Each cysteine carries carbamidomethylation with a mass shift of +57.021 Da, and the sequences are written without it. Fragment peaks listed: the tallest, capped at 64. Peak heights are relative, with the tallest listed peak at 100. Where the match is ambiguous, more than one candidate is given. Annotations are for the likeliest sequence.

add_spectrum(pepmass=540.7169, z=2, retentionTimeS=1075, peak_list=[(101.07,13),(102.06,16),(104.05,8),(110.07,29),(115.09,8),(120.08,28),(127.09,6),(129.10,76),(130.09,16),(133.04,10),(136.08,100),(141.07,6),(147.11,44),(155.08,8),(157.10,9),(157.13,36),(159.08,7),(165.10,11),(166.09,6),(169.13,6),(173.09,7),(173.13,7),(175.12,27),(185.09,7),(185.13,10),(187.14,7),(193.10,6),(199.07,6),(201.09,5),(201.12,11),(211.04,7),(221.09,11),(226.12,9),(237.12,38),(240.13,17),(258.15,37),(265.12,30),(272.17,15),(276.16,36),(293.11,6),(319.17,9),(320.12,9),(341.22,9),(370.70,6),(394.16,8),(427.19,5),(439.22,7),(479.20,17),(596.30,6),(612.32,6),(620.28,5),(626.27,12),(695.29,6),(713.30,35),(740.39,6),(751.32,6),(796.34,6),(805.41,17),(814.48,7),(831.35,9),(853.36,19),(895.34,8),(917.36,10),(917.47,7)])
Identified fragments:
104.05 M immonium
120.08 F immonium
133.04 C(cam) immonium
136.08 Y immonium
175.12 y1
193.10 a2
221.09 b2
319.17 y3
479.20 y4
626.27 y5
695.29 y6-H2O
713.30 y6
796.34 y7-CH4SO
853.36 y8-CH4SO
917.36 y8
Candidate sequences:
1. YGM(+15.99)SFCSGR | 0.99
Modified residues: oxidation on M3
Formula: C44H65N13O15S2
Monoisotopic mass: 1079.4165 Da
Error: +2.6 ppm
Backbone bonds with an ion: 7 of 8
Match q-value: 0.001
Specificity: one end was not made by the enzyme

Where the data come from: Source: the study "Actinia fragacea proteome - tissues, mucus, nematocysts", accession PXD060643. Organism(s): Actinia fragacea. SDT lysis with sonication (tissues homogenised), FASP with trypsin digestion, C18 desalting; nano-LC-MS/MS on PepMap C18 column, Q Exactive HF, positive mode, data-dependent top-15 acquisition. The peptides result from digestion with trypsin. Tandem mass spectra were obtained on Q Exactive HF by means of HCD fragmentation.